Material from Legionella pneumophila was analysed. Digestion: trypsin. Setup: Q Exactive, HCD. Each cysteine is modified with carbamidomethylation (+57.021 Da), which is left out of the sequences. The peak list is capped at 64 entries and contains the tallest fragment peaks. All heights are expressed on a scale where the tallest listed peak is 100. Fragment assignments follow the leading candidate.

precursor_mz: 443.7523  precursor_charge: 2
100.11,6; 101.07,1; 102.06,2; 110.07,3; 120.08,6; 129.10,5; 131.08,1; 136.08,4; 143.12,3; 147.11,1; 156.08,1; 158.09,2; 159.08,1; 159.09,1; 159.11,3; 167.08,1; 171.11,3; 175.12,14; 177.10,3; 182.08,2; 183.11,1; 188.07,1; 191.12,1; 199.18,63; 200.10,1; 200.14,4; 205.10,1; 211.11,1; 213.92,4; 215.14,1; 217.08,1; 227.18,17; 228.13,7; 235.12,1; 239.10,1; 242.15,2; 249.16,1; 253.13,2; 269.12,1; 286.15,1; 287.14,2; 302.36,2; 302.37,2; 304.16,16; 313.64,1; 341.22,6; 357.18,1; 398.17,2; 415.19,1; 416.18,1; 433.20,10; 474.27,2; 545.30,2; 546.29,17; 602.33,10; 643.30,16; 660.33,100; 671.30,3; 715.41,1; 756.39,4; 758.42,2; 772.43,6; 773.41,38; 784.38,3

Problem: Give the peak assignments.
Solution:
175.12,y1
304.16,y2
433.20,y3
546.29,y4
660.33,y5
773.41,y6
227.18,b2
341.22,b3
158.09,y1-NH3
286.15,y2-H2O
287.14,y2-NH3
415.19,y3-H2O
416.18,y3-NH3
643.30,y5-NH3
756.39,y6-NH3
199.18,a2
200.14,internal LN-CO
228.13,internal LN
357.18,internal NLE
102.06,imm. E

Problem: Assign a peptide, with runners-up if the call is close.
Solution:
  ILNLEER, 99%

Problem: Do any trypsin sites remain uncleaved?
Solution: None present.

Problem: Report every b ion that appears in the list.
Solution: b2 and b3.

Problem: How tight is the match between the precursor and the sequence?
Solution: Since the calculated m/z is 443.7533, the error works out to -2.2 ppm.